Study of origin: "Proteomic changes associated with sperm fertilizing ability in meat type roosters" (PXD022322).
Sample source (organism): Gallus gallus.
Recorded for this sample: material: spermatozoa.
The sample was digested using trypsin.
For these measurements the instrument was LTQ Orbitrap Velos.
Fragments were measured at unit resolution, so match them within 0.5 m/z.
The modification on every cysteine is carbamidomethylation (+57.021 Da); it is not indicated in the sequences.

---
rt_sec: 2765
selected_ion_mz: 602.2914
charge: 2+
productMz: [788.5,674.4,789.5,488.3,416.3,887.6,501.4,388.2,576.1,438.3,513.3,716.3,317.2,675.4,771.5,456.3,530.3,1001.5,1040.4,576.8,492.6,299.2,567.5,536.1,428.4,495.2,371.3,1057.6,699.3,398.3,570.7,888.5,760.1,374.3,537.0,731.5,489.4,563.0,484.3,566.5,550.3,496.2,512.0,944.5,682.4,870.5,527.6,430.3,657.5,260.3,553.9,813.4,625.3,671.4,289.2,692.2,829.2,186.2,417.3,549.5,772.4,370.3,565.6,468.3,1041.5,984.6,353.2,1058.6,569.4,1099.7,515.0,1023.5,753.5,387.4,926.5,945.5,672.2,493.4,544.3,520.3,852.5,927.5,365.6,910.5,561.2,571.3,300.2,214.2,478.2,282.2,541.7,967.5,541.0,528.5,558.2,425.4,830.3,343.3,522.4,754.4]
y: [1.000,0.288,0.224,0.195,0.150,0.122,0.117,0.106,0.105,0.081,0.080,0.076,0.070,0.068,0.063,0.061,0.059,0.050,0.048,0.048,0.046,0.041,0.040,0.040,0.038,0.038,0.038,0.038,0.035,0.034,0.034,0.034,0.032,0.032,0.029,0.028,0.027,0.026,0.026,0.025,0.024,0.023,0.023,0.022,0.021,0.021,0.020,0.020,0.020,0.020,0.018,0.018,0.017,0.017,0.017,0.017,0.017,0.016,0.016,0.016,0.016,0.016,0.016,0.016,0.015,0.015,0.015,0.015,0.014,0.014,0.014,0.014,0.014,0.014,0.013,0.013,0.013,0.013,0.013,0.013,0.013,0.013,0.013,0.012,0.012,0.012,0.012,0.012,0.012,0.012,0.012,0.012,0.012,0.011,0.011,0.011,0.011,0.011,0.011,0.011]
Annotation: 299.2 b3-H2O, 317.2 b3, 374.3 y3, 388.2 a4, 398.3 b4-H2O, 416.3 b4, 417.3 b4 13C, 488.3 y4, 489.4 y4 13C, 501.4 y8 2+, 513.3 b5-NH3, 530.3 b5, 674.4 y5, 675.4 y5 13C, 699.3 b6-NH3, 716.3 b6, 771.5 y6-NH3, 772.4 y6-NH3 13C, 788.5 y6, 789.5 y6 13C, 870.5 y7-NH3, 887.6 y7, 888.5 y7 13C, 944.5 b8, 945.5 b8 13C, 1001.5 y8, 1040.4 b9-NH3, 1041.5 b9-NH3 13C, 1057.6 b9, 1058.6 b9 13C
Peptide call: DSNVNWNNLK
Confidence: 99%
Mass error: +0.2 ppm | Share of listed intensity explained: 67% | Backbone bonds with an ion: 8 of 9 | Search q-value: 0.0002 | Measured neutral mass: 1202.568 Da